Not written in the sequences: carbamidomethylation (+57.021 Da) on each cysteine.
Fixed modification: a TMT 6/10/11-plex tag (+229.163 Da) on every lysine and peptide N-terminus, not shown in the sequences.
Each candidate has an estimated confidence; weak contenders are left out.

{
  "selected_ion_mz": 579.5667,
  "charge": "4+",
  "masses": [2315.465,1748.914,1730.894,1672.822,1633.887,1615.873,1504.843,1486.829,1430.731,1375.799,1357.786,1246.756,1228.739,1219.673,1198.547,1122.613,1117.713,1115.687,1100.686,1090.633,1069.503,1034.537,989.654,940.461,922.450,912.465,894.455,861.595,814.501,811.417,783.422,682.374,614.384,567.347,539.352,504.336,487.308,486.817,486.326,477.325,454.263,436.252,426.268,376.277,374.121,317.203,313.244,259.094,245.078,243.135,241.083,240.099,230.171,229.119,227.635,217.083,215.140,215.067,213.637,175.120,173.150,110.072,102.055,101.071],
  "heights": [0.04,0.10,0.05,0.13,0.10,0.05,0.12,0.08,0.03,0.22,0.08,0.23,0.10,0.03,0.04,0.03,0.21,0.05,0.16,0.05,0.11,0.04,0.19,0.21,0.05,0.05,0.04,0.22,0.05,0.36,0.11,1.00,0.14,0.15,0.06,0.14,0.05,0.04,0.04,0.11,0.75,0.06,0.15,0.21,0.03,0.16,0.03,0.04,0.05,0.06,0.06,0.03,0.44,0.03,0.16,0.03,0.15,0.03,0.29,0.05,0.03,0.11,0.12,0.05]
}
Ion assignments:
682.374: b4
454.263: b2
230.171: intact tag
811.417: b5
1246.756: y6
861.595: y3
1375.799: y7
940.461: b6
376.277: y1
1117.713: y5
989.654: y4
227.635: b2++
317.203: b1
1100.686: y5-NH3
567.347: b3
426.268: a2
614.384: internal QQK
504.336: y2
102.055: Imm-E
1504.843: y8
783.422: a5
1069.503: b7
110.072: Imm-H
1228.739: y6-H2O
1748.914: y10
1633.887: y9
1486.829: y8-H2O
1357.786: y7-H2O
241.083: internal EE-H2O
436.252: b2-H2O
539.352: a3
245.078: internal DE
1615.873: y9-H2O
487.308: y2-NH3
912.465: a6
101.071: Imm-Q
1730.894: y10-H2O
922.450: b6-H2O
259.094: internal EE
1198.547: b8
486.326: y2-H2O
486.817: y4-NH3++
217.083: internal DE-CO
229.119: internal LD
374.121: internal DEE
Candidate: SHLDEEEEQQKQK, very high
Modified residues: only the fixed ones
Chemical formula: C90[13C]12H166N23[15N]3O34
Mass error: +0.2 ppm
Intensity explained: 84%
Cleavages seen: 12 of 12
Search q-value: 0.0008
Protein's organism: Homo sapiens
Residues whose order the peaks leave open: none

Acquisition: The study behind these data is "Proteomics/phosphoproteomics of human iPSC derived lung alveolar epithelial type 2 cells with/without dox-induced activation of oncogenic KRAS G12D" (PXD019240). The sample under study is from Homo sapiens. Sample conditions: strain: iPSC line with NKX2-1 GFP and SFTPC tdTomato reporters; material: iPSC-derived alveolar epithelial type 2 cells; genotype: doxycycline-inducible KRAS G12D in AAVS1; extract: whole proteome; tmt mix: doxycycline vs vehicle. Cleavage enzyme: trypsin. Spectrometer: Q Exactive HF-X. Multiply charged fragments may be listed at their singly charged m/z, since the data were charge-deconvoluted.